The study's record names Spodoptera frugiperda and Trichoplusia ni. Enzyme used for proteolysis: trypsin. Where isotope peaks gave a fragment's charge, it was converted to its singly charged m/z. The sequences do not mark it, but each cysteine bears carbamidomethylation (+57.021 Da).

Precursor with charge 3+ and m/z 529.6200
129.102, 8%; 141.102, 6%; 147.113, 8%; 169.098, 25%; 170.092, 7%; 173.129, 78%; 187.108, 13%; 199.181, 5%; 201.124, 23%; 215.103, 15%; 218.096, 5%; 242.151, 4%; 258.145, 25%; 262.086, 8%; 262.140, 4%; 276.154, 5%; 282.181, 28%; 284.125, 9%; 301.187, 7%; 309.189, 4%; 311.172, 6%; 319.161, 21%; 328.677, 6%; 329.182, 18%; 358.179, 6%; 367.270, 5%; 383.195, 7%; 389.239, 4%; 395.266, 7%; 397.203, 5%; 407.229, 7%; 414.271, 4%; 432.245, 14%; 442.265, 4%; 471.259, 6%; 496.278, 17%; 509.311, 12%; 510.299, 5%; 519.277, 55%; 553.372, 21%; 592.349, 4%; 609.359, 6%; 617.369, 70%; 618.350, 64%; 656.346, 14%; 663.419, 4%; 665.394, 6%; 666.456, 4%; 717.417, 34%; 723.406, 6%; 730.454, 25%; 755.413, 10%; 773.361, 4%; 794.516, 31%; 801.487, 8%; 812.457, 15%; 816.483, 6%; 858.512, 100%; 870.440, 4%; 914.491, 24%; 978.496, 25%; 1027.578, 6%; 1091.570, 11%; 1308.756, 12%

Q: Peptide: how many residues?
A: It has 16 residues.

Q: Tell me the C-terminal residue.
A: It is lysine (K).

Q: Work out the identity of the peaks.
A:
| m/z | ion |
|---|---|
| 147.113 | y1 |
| 262.140 | y2 |
| 319.161 | y3 |
| 432.245 | y4 |
| 519.277 | y5 |
| 618.350 | y6 |
| 717.417 | y7 |
| 978.496 | y10 |
| 1091.570 | y11 |
| 215.103 | b2 |
| 383.195 | b4 |
| 496.278 | b5 |
| 609.359 | b6 |
| 723.406 | b8 |
| 870.440 | b9 |
| 129.102 | y1-H2O |
| 914.491 | y10-CH4SO |
| 1027.578 | y11-CH4SO |
| 1308.756 | y14-CH4SO |
| 187.108 | a2 |
| 258.145 | internal-SIG |
| 262.086 | internal-GGM[Oxidation] |
| 282.181 | internal-PAL |
| 284.125 | internal-DPA |
| 395.266 | internal-PALI |
| 509.311 | internal-PALIGG |

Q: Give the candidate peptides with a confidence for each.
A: VDPALIGGM[Oxidation]VVSIGDK
Match confidence: 0.99

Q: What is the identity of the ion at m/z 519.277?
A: The peak at m/z 519.277 is the ion y5, which here means the last 5 residues (SIGDK), charge 1+.

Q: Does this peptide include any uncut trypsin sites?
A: No.

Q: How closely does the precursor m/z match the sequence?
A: Error in ppm: -0.2 (calculated m/z 529.6201).

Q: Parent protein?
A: Oligomycin sensitivity conferral protein (LOC113498303, A0A7E5W0L8, Trichoplusia ni), residues 173 to 188.